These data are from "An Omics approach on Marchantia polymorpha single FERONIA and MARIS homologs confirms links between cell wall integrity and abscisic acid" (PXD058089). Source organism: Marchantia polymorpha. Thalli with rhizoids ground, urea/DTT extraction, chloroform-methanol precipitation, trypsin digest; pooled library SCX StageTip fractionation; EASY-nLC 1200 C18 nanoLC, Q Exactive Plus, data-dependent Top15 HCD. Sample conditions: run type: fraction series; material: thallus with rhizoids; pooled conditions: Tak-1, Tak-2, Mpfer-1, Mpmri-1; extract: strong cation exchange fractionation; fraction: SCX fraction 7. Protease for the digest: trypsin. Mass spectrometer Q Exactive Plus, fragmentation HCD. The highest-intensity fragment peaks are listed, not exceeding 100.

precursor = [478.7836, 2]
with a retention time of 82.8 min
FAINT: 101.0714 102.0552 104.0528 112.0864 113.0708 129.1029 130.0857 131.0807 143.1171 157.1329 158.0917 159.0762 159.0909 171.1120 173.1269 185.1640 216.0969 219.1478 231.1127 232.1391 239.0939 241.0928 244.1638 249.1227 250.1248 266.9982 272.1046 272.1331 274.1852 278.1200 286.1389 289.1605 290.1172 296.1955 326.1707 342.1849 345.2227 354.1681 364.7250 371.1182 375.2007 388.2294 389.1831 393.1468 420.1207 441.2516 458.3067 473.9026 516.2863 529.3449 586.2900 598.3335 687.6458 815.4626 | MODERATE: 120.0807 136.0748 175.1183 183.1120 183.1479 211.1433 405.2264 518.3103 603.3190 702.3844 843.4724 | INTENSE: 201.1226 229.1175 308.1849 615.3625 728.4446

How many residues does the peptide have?
8 amino acid residues.

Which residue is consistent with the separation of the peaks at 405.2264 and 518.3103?
Subtraction gives 113.0839, which matches the residue mass of leucine or isoleucine (L/I) (113.0841).

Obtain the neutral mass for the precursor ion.
It comes to 955.553 Da, via (m/z − 1.00728) × 2.

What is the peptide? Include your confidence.
1. LDLPLMVR, 99%

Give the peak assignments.
104.0528 Imm-M | 112.0864 Imm-R-NH3 | 158.0917 y1-NH3 | 175.1183 y1 | 183.1479 internal LP-CO | 201.1226 a2 | 211.1433 internal LP | 229.1175 b2 | 274.1852 y2 | 308.1849 y5++ | 326.1707 internal DLP | 342.1849 internal PLM | 364.7250 y6++ | 405.2264 y3 | 441.2516 internal PLMV | 518.3103 y4 | 598.3335 y5-NH3 | 615.3625 y5 | 728.4446 y6 | 843.4724 y7
Probably mixed in: DLGMTVLVSQVNR, charge 3, m/z 477.93; its peaks: 286.1389 b3 | 289.1605 y2 | 388.2294 y3 | 516.2863 y4 | 603.3190 y5 | 702.3844 y6